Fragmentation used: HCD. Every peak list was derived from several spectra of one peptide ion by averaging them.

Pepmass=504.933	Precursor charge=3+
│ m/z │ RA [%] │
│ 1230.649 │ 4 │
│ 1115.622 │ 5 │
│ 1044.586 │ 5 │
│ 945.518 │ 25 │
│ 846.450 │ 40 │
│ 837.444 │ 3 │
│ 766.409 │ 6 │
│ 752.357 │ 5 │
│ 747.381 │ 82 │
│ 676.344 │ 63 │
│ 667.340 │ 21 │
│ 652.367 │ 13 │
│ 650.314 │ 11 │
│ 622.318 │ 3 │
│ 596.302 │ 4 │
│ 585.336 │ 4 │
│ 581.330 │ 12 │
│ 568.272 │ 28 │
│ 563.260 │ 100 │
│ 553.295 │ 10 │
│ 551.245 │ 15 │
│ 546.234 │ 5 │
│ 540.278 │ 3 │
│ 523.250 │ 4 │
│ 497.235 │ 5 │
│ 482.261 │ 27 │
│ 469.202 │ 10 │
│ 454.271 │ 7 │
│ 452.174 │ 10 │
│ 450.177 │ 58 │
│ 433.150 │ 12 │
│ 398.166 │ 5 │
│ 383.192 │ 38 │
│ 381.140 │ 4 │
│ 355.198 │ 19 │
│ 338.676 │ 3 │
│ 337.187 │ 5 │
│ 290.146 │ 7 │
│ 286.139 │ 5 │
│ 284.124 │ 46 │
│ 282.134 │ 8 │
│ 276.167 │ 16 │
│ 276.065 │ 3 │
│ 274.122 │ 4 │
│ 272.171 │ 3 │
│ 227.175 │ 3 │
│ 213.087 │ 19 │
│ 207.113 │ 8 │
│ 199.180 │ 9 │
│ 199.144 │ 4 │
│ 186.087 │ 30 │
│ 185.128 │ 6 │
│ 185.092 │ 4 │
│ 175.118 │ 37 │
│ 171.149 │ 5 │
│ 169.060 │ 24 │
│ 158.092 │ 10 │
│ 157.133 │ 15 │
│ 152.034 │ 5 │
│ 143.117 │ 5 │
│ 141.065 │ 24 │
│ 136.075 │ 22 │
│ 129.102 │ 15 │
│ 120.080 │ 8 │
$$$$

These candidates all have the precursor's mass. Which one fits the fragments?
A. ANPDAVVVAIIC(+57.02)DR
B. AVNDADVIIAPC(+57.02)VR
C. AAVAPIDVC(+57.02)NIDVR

Option A, ANPDAVVVAIIC(+57.02)DR. Matching b and y ions: 20 for A, 1 for B and 1 for C.

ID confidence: firm
Marked peaks:
ion	m/z
int(AI-CO)	157.13
a2	158.09
b2-NH3	169.06
int(VV-CO)	171.15
y1	175.12
int(PD-CO)	185.09
int(AI)	185.13
b2	186.09
int(VV)	199.14
int(II-CO)	199.18
int(PD)	213.09
int(II)	227.18
int(IC(+57.02))	274.12
int(C(+57.02)D)	276.07
y4++	282.13
int(PDA)	284.12
int(DAV)	286.14
y2	290.15
y5++	338.68
b4-NH3	381.14
int(PDAV)	383.19
b4	398.17
y3-NH3	433.15
y3	450.18
b5-NH3	452.17
b5	469.20
int(PDAVV)	482.26
a6	540.28
y4-NH3	546.23
b6-NH3	551.25
y4	563.26
b6	568.27
int(PDAVVV)	581.33
b7-NH3	650.31
b7	667.34
y5	676.34
y6	747.38
b8	766.41
b9	837.44
y7	846.45
y8	945.52
y9	1044.59
y10	1115.62
y11	1230.65